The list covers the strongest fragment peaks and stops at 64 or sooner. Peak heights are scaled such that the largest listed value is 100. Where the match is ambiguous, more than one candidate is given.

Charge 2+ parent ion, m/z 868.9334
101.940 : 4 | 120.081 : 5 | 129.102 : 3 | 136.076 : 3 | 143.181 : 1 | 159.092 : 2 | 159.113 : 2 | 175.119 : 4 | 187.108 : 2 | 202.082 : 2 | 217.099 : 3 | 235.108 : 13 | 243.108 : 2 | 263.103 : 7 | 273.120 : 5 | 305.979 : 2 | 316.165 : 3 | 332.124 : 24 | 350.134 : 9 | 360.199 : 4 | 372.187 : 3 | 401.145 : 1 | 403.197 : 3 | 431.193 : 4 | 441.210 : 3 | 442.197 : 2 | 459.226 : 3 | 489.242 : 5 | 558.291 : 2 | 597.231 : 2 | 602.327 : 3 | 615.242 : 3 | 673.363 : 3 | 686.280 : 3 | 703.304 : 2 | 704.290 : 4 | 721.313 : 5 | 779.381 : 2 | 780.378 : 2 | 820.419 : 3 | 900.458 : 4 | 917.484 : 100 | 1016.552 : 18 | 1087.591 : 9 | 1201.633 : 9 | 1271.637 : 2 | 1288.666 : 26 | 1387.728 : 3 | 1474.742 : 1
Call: N[Deamidated]FSVSNAVPFAIEANR
Certainty: confident
Formula: C77H117N21O25 | Calculated monoisotopic mass: 1735.8529 Da | Matched intensity: 86% | Bonds covered: 12 of 15 | Protein match: Exosporium cysteine rich protein (CdeC, Q18AS2) | Position in protein: 121-136 | Species: Clostridioides difficile | Stretches of unproven order: N1-F2, P9-F10, A14-N15
Marked peaks:
101.940 : 4 [?] | 120.081 : 5 [immonium F] | 129.102 : 3 [?] | 136.076 : 3 [?] | 143.181 : 1 [?] | 159.092 : 2 [?] | 159.113 : 2 [internal-SV-CO] | 175.119 : 4 [y1] | 187.108 : 2 [internal-SV] | 202.082 : 2 [internal-SN] | 217.099 : 3 [?] | 235.108 : 13 [a2] | 243.108 : 2 [?] | 263.103 : 7 [b2] | 273.120 : 5 [internal-SNA] | 305.979 : 2 [?] | 316.165 : 3 [internal-PFA] | 332.124 : 24 [b3-H2O] | 350.134 : 9 [b3] | 360.199 : 4 [y3] | 372.187 : 3 [internal-VSNA] | 401.145 : 1 [?] | 403.197 : 3 [?] | 431.193 : 4 [b4-H2O] | 441.210 : 3 [?] | 442.197 : 2 [?] | 459.226 : 3 [?] | 489.242 : 5 [y4] | 558.291 : 2 [internal-PFAIE] | 597.231 : 2 [?] | 602.327 : 3 [y5] | 615.242 : 3 [?] | 673.363 : 3 [y6] | 686.280 : 3 [?] | 703.304 : 2 [b7-H2O] | 704.290 : 4 [b7-NH3] | 721.313 : 5 [b7] | 779.381 : 2 [?] | 780.378 : 2 [?] | 820.419 : 3 [?] | 900.458 : 4 [y8-NH3] | 917.484 : 100 [y8] | 1016.552 : 18 [y9] | 1087.591 : 9 [y10] | 1201.633 : 9 [y11] | 1271.637 : 2 [y12-NH3] | 1288.666 : 26 [y12] | 1387.728 : 3 [y13] | 1474.742 : 1 [?]

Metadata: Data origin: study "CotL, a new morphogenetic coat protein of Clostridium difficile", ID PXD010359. Taxon: Clostridioides difficile 630. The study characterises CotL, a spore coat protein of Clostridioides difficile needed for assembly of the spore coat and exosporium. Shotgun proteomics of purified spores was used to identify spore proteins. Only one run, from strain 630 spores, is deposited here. The sample: strain: 630; material: spores; extract: total spore proteins, urea 8 M. Protease used: trypsin. Instrument: Q Exactive HF, HCD.